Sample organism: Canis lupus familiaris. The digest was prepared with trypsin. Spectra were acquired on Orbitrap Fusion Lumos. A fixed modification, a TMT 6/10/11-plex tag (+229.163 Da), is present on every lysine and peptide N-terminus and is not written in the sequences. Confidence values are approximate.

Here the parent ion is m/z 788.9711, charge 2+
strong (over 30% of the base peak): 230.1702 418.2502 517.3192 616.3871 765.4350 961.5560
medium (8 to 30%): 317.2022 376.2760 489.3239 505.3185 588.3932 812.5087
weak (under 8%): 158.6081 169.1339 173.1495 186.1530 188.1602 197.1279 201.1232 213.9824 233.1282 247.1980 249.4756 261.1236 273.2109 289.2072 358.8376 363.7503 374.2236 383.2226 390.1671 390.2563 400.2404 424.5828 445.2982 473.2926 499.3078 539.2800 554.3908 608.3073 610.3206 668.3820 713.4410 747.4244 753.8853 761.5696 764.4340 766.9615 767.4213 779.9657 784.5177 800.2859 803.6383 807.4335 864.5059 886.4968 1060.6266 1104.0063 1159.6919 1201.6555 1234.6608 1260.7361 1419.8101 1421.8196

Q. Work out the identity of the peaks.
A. 169.1339 is internal-VP-CO | 197.1279 is internal-VP | 201.1232 is internal-TV | 230.1702 is tag ion | 233.1282 is internal-PY-CO | 261.1236 is internal-PY | 289.2072 is a(1) | 317.2022 is b(1) | 376.2760 is y(1) | 390.1671 is internal-PYE | 390.2563 is a(2) | 400.2404 is b(2)-H2O | 418.2502 is b(2) | 489.3239 is a(3) | 499.3078 is b(3)-H2O | 505.3185 is y(2) | 517.3192 is b(3) | 588.3932 is a(4) | 616.3871 is b(4) | 668.3820 is y(3) | 713.4410 is b(5) | 747.4244 is y(4)-H2O | 765.4350 is y(4) | 779.9657 is prec-H2O(2+) | 784.5177 is a(6) | 812.5087 is b(6) | 864.5059 is y(5) | 961.5560 is y(6) | 1060.6266 is y(7) | 1159.6919 is y(8) | 1260.7361 is y(9)

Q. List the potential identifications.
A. STVVPVPYEK
Confidence: 0.99
Competing matches: nothing close

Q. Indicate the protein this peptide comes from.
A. General transcription factor II-I (A0A8C0QLT8), residues 152 to 161 (shared; other genes: 5).

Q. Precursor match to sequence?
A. Calc. m/z 788.9712, error -0.1 ppm.